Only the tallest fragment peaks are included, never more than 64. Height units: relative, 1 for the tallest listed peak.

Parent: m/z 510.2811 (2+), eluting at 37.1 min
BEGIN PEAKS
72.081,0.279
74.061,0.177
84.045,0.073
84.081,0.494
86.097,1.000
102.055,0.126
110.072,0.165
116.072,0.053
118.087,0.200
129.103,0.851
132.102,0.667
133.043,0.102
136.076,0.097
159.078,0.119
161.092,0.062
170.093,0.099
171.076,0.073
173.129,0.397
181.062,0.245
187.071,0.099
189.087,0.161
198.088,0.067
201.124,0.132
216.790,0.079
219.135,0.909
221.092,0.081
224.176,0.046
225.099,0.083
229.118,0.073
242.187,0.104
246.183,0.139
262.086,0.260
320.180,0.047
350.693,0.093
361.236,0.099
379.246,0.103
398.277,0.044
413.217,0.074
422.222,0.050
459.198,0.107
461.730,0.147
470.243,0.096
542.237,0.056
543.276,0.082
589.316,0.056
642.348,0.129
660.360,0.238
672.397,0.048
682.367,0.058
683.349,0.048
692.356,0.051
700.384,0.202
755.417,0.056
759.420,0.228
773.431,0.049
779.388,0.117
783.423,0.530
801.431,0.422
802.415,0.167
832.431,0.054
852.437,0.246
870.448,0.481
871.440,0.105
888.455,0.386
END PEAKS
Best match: KLHSYATSI - very strong, 99%
Chemical formula: C46H74N12O14
Explained intensity: 57%
Bonds covered: 5 of 8
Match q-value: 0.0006
Protein match: Isocitrate dehydrogenase [NAD] subunit gamma, mitochondrial (IDH3G, P51553)
Residues: 340-348
Taxon: Homo sapiens
Neutral mass: 1018.548 Da
Labelled peaks: [(74.061, "Imm-T"), (84.081, "Imm-K-NH3"), (86.097, "Imm-L/I"), (110.072, "Imm-H"), (132.102, "y1"), (136.076, "Imm-Y"), (161.092, "internal TS-CO"), (171.076, "internal TS-H2O"), (189.087, "internal TS"), (201.124, "y2-H2O"), (219.135, "y2"), (224.176, "b2-H2O"), (225.099, "internal HS"), (242.187, "b2"), (320.180, "y3"), (350.693, "b6²⁺"), (361.236, "b3-H2O"), (379.246, "b3"), (459.198, "internal HSYA"), (682.367, "b6-H2O"), (683.349, "b6-NH3"), (700.384, "b6"), (773.431, "a7"), (783.423, "b7-H2O"), (801.431, "b7"), (870.448, "b8-H2O"), (871.440, "b8-NH3"), (888.455, "b8")]

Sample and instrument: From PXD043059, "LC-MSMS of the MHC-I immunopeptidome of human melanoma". Sample: Homo sapiens. Data were acquired on peptides that had not been treated with a protease. MS instrument: orbitrap.